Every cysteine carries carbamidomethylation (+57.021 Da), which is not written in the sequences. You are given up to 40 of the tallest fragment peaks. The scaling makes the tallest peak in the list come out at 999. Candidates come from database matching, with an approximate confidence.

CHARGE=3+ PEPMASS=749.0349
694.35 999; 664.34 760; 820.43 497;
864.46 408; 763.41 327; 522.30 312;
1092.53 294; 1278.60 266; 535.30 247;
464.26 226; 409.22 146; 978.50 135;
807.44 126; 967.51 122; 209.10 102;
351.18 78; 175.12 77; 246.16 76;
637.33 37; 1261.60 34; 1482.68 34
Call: HAAALAEVGFN[+0.9840]ANNGIGDLYAR
Conf.: less likely
Next best: HAAALAEVGFNAN[+0.9840]NGIGDLYAR, less likely
The site of the modification is ambiguous.
Neutral mass: 2244.083 Da
Matched peaks, taking the likeliest candidate:
175.12: y1
209.10: b2
246.16: y2
351.18: b4
409.22: y3
464.26: b5
522.30: y4
535.30: b6
637.33: y5
664.34: b7
694.35: y6
763.41: b8
807.44: y7
820.43: b9
864.46: y8
967.51: b10
978.50: y9
1092.53: y10
1261.60: y12-NH3
1278.60: y12
1482.68: y14

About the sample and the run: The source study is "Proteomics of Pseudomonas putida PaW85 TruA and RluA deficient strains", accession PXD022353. The biological material was derived from Pseudomonas putida KT2440. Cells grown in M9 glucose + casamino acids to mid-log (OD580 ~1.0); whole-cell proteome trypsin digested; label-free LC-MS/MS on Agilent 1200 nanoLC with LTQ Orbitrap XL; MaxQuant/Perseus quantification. The proteins had been digested by trypsin. The mass spectrometer was LTQ Orbitrap XL.